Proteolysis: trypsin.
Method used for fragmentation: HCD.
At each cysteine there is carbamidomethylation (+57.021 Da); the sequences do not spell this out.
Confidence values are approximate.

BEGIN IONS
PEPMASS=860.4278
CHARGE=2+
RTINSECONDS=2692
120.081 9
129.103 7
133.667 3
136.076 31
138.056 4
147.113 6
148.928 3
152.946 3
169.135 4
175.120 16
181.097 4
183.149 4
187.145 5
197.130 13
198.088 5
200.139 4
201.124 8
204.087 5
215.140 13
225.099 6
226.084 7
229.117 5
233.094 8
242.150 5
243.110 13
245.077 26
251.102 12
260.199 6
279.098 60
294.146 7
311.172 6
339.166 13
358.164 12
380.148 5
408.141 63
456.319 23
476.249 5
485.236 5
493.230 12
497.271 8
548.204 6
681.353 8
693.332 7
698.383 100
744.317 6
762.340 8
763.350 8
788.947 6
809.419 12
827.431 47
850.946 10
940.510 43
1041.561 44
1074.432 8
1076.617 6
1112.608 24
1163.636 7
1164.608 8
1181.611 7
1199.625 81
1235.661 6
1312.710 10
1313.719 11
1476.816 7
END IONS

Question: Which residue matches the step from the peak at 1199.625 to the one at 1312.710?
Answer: Here the gap is 113.085, a match for leucine or isoleucine (L/I) with its residue mass of 113.084.

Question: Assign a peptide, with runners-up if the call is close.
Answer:
1. YDEISATIEPSPIER - 0.99

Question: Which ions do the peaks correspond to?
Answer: 136.076 immonium Y, 175.120 y(1), 187.145 internal TI-CO, 197.130 internal TI-H2O, 201.124 internal IS, 215.140 internal TI, 245.077 internal DE, 251.102 a(2), 279.098 b(2), 358.164 internal DEI, 380.148 a(3), 408.141 b(3), 497.271 y(4)-NH3, 681.353 y(6)-NH3, 698.383 y(6), 762.340 b(7)-H2O, 809.419 y(7)-H2O, 827.431 y(7), 940.510 y(8), 1041.561 y(9), 1112.608 y(10), 1181.611 y(11)-H2O, 1199.625 y(11), 1312.710 y(12), 1313.719 y(12)+i

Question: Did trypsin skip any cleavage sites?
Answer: Missed cleavages: none.

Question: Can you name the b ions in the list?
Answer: b2 and b3.